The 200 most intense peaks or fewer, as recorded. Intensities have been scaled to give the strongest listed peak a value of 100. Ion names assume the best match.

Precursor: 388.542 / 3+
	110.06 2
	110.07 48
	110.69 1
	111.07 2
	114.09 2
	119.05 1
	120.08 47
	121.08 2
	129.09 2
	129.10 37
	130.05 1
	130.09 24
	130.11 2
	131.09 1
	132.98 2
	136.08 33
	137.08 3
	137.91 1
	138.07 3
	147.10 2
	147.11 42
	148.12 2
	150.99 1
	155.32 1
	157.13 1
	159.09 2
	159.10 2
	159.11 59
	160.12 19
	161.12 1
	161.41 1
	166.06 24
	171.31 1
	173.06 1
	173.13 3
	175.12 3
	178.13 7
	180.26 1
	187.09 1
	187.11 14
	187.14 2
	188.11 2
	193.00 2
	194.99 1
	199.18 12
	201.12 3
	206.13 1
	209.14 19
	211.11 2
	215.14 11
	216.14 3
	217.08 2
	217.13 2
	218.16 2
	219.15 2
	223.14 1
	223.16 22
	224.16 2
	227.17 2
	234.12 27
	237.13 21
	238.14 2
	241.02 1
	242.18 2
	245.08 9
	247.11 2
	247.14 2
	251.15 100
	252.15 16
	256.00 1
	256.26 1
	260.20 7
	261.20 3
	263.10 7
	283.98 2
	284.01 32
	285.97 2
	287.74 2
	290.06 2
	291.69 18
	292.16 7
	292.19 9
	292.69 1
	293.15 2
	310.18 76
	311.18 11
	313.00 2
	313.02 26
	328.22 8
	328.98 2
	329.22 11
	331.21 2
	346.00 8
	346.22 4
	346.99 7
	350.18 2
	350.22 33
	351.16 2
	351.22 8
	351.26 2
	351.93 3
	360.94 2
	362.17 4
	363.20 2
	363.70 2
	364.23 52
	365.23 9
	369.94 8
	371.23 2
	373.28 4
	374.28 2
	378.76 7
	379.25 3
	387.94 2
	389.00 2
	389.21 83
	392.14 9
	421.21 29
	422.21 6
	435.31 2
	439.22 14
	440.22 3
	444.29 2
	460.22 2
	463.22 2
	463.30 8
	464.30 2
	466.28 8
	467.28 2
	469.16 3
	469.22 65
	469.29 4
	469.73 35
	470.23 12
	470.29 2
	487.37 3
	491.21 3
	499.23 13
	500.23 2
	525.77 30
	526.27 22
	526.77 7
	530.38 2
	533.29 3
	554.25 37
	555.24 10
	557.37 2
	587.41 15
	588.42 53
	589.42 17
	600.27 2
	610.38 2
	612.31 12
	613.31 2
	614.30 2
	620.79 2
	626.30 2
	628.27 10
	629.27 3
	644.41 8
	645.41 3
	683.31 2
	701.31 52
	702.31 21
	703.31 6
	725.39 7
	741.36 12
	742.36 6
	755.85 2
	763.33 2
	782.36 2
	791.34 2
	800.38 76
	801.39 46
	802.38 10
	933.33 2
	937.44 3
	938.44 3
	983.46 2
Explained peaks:
- 147.11: y1
- 310.18: y2
- 439.22: y3
- 554.25: y4
- 701.31: y5
- 351.16: y5²⁺
- 800.38: y6
- 937.44: y7
- 469.22: y7²⁺
- 525.77: y8²⁺
- 227.17: b2
- 364.23: b3
- 463.30: b4
- 725.39: b6
- 363.20: b6²⁺
- 129.10: y1-H2O
- 130.09: y1-NH3
- 292.16: y2-H2O
- 293.15: y2-NH3
- 421.21: y3-H2O
- 211.11: y3-H2O²⁺
- 782.36: y6-H2O
- 460.22: y7-H2O²⁺
- 346.22: b3-H2O
- 199.18: a2
- 435.31: a4
- 209.14: int. HV-CO
- 217.08: int. DE-CO
- 219.15: int. VF-CO
- 223.16: int. LH-CO
- 237.13: int. HV
- 245.08: int. DE
- 247.14: int. VF
- 251.15: int. LH
- 263.10: int. FD
- 350.22: int. LHV
- 362.17: int. VFD
- 392.14: int. FDE
- 491.21: int. VFDE
- 499.23: int. HVFD
- 110.07: imm(H)
- 120.08: imm(F)
- 136.08: imm(Y)
- 111.07: imm(H) isotope
- 121.08: imm(F) isotope
- 130.11: y1-H2O isotope
- 131.09: y1-NH3 isotope
- 137.08: imm(Y) isotope
- 148.12: y1 isotope
- 224.16: int. LH-CO isotope
- 238.14: int. HV isotope
- 252.15: int. LH isotope
- 311.18: y2 isotope
- 363.70: b6²⁺ isotope
- 365.23: b3 isotope
- 422.21: y3-H2O isotope
- 440.22: y3 isotope
- 464.30: b4 isotope
- 469.73: y7²⁺ isotope
- 470.23: y7²⁺ 2nd isotope
- 500.23: int. HVFD isotope
- 526.27: y8²⁺ isotope
- 526.77: y8²⁺ 2nd isotope
- 555.24: y4 isotope
- 702.31: y5 isotope
- 703.31: y5 2nd isotope
- 801.39: y6 isotope
- 802.38: y6 2nd isotope
- 938.44: y7 isotope
Best match: LLHVFDEYK (0.99)
Elemental formula: C56H82N12O15 | Explained intensity: 63% | Source protein: Annexin A4 (ANXA4, P09525) | Taxon: Homo sapiens

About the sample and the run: The sample originates from Homo sapiens. Fragmentation mode: HCD.